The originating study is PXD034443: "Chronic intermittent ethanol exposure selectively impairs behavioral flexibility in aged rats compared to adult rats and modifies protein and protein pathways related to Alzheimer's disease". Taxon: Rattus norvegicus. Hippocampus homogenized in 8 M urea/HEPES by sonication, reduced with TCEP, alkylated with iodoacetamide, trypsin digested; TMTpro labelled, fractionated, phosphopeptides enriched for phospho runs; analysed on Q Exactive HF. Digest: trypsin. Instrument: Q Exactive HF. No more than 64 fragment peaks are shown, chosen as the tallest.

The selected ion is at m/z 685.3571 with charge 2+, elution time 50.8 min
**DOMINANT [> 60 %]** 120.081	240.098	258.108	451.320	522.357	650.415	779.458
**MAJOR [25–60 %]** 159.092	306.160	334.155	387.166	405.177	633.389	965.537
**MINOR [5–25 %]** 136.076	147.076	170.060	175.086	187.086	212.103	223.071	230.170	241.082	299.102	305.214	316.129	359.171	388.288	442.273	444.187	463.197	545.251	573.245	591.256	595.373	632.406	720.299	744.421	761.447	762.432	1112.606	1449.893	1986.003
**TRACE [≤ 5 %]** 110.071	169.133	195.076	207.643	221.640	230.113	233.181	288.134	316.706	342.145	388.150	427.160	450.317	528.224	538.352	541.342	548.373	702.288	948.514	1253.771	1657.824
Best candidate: EQFWEQAK[TMTpro]
Confidence: 0.99
Modified residues: a TMTpro tag on K8
Formula: C57[13C]7H93N13[15N]2O18
Calculated mass: 1368.6999 Da
Mass error: -0.2 ppm
Explained intensity: 81%
Bond coverage: 6 of 7
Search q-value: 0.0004
Protein match: Drebrin (Dbn1, Q07266)
Residues: 178-185
Species: Rattus norvegicus
Annotation:
120.081 imm(F)
159.092 imm(W)
230.113 a2
240.098 b2-H2O
241.082 b2-NH3
258.108 b2
288.134 int(WE-CO)
305.214 cleaved tag
306.160 int(FW-CO)
316.129 int(WE)
334.155 int(FW)
387.166 b3-H2O
388.150 b3-NH3
405.177 b3
444.187 int(WEQ)
451.320 y1
463.197 int(FWE)
522.357 y2
573.245 b4-H2O
591.256 b4
632.406 y3-H2O
633.389 y3-NH3
650.415 y3
702.288 b5-H2O
720.299 b5
761.447 y4-H2O
762.432 y4-NH3
779.458 y4
948.514 y5-NH3
965.537 y5
1112.606 y6